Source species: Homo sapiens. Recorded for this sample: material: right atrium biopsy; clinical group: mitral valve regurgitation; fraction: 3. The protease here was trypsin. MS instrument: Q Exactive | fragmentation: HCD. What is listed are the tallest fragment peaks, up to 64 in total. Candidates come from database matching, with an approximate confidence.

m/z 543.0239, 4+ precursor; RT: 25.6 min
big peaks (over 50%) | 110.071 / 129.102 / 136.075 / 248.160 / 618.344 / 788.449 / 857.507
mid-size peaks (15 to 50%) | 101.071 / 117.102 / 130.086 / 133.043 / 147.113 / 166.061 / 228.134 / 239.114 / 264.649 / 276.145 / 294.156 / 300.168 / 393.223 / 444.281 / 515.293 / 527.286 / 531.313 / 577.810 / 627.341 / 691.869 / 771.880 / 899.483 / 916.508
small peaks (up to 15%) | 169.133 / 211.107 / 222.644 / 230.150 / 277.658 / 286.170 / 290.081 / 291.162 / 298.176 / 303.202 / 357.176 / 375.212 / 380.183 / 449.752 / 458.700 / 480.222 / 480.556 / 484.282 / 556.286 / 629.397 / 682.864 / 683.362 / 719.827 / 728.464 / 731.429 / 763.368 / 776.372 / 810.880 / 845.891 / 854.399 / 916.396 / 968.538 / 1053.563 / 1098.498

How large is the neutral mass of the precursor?
Neutral mass: 2168.066 Da; formula: (m/z − 1.00728) × 4.

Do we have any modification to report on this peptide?
Yes, the following: formylation on the N-terminus and carbamidomethylation on C6.

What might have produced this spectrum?
[Formyl]-HKVYAC[Carbamidomethyl]EVTHQGLSSPVTK
Conf.: 85%

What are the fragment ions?
101.071 imm(Q)
110.071 imm(H)
129.102 y(1)-H2O
130.086 y(1)-NH3
133.043 imm(C(cam))
136.075 imm(Y)
147.113 y(1)
166.061 b(1)
222.644 y(4)^2+
230.150 y(2)-H2O
239.114 int TH
248.160 y(2)
276.145 b(2)-H2O
290.081 int C[Carbamidomethyl]E
294.156 b(2)
298.176 int PVT
375.212 b(3)-H2O
393.223 b(3)
444.281 y(4)
449.752 y(9)-H2O^2+
458.700 b(7)^2+
480.222 b(12)^3+
480.556 b(12)^3+ isotope
527.286 y(10)^2+
531.313 y(5)
556.286 b(4)
577.810 y(11)^2+
618.344 y(6)
627.341 y(12)^2+
682.864 y(13)-H2O^2+
683.362 y(13)-H2O^2+ isotope
691.869 y(13)^2+
719.827 b(12)^2+
731.429 y(7)
763.368 y(14)-NH3^2+
771.880 y(14)^2+
776.372 b(13)^2+
788.449 y(8)
810.880 b(14)-H2O^2+
854.399 b(15)-H2O^2+
899.483 y(9)-NH3
916.396 b(7)
916.508 y(9)
1053.563 y(10)
1098.498 b(9)-H2O

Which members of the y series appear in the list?
y1, y2, y4, y5, y6, y7, y8, y9, y10, y11, y12, y13 and y14.

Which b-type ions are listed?
b1, b2, b3, b4, b7, b12 and b13.

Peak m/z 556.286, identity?
At m/z 556.286 the ion is b(4), which denotes the first 4 residues (HKVY), charge 1+.

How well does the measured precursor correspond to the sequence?
Theory gives m/z 543.0244; the error is then -0.9 ppm.